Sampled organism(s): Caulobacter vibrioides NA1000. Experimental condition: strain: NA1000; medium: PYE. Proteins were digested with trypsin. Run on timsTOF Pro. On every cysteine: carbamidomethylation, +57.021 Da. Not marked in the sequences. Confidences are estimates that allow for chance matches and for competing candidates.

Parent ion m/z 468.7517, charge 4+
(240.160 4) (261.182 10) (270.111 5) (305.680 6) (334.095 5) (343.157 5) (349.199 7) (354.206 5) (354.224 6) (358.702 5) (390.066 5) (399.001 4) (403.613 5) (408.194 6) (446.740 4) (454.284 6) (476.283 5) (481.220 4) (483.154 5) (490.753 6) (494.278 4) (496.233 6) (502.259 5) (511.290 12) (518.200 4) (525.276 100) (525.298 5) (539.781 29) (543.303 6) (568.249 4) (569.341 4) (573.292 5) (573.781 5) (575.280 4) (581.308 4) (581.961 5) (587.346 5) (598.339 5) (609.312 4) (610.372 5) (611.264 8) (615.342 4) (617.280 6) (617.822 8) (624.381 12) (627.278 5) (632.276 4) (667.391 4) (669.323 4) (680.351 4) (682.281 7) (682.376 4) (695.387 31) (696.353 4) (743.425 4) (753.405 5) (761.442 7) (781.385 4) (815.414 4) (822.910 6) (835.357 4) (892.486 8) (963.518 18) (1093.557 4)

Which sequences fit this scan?
VRPGDLGVDAMHINLHK, 99%

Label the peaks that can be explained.
511.290,y4
624.381,y5
761.442,y6
892.486,y7
446.740,y7++
963.518,y8
539.781,y9++
617.822,y11++
525.276,b5
695.387,b7
490.753,b10++
494.278,y4-NH3
609.312,y11-NH3++
1093.557,b11-H2O
667.391,a7
496.233,internal-MHIN

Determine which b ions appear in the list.
b5, b7 and b10.